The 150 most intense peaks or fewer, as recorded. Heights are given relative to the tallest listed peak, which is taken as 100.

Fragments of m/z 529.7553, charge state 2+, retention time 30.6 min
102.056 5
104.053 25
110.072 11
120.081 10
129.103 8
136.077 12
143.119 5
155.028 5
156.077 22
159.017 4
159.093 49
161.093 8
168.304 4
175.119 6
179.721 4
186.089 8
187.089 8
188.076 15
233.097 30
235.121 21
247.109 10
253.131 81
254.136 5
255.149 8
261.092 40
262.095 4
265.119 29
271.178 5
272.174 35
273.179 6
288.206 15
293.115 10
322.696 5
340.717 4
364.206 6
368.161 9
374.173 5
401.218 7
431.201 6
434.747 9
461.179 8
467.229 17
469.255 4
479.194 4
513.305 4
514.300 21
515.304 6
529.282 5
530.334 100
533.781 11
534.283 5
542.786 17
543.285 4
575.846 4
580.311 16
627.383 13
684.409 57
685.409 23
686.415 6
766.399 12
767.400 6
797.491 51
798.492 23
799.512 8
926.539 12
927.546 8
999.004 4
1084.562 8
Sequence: EYWIVDPH
How sure: 0.99
Modified residues: none; Calculated mass: 1057.4869 Da; Mass error: +8.6 ppm; Cleavages seen: 6 of 7; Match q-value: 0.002
Marked peaks: a1 (102.056), Imm-H (110.072), Imm-Y (136.077), y1 (156.077), Imm-W (159.093), y2-H2O (235.121), y2 (253.131), y2 13C (254.136), a2 (265.119), b2 (293.115), y3 (368.161), b3-H2O (461.179), y4 (467.229), b3 (479.194), y5 (580.311), y6 (766.399), y6 13C (767.400)

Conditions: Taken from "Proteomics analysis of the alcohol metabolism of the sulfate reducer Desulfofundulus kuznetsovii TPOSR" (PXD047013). The sample under study is from Desulfofundulus sp. TPOSR. Digestion enzyme: trypsin. Instrument: Orbitrap Exploris 480, HCD.